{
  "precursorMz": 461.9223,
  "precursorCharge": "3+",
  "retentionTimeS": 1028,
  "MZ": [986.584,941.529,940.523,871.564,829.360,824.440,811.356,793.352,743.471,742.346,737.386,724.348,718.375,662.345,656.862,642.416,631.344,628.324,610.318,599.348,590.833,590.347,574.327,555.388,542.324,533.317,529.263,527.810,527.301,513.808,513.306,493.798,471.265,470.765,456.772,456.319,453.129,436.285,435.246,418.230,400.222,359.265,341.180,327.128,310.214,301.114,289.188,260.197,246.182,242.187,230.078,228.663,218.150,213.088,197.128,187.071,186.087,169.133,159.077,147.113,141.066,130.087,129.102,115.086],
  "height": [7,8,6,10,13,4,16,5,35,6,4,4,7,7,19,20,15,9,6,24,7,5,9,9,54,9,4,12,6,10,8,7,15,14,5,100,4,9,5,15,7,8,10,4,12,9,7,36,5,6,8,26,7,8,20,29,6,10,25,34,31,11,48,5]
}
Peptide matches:
* ADNPDKTSVPVLK (confidence 99%)
PTMs: none | Molecular formula: C60H102N16O21 | Monoisotopic mass: 1382.7405 Da | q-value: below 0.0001 | Protein: Maf-like protein (Celly_3153, F0RE15) | Protein's organism: Cellulophaga lytica | Neutral mass: 1382.745 Da
What each peak is: y1-H2O = 129.102, y1-NH3 = 130.087, y1 = 147.113, a2 = 159.077, int VP-CO = 169.133, b2 = 187.071, int VP = 197.128, int PD = 213.088, y4 2+ = 228.663, int DN = 230.078, y2 = 260.197, b3 = 301.114, int PVL = 310.214, int DNP = 327.128, int PDK = 341.180, y3 = 359.265, y8 2+ = 436.285, y4 = 456.319, y9 2+ = 493.798, int PDKTS = 529.263, y10-H2O 2+ = 533.317, y10 2+ = 542.324, y5 = 555.388, y11-NH3 2+ = 590.833, y11 2+ = 599.348, b12-H2O 2+ = 610.318, y6 = 642.416, y12 2+ = 656.862, y7 = 743.471, b8-H2O = 811.356, y8 = 871.564, y9 = 986.584
Apparently also in the isolation window: LKQRVEDALASGGVEAAK, 4+, precursor 461.26. Ions: y2 = 218.150, b2 = 242.187, y3 = 289.188, y4 = 418.230, y7 = 631.344, y8 = 718.375, b8 = 940.523

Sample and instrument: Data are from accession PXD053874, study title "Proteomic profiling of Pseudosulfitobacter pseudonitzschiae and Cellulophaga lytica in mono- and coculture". The study covers Cellulophaga lytica and Pseudosulfitobacter pseudonitzschiae. Protease: trypsin. Instrument: Orbitrap Exploris 480; fragmentation: HCD.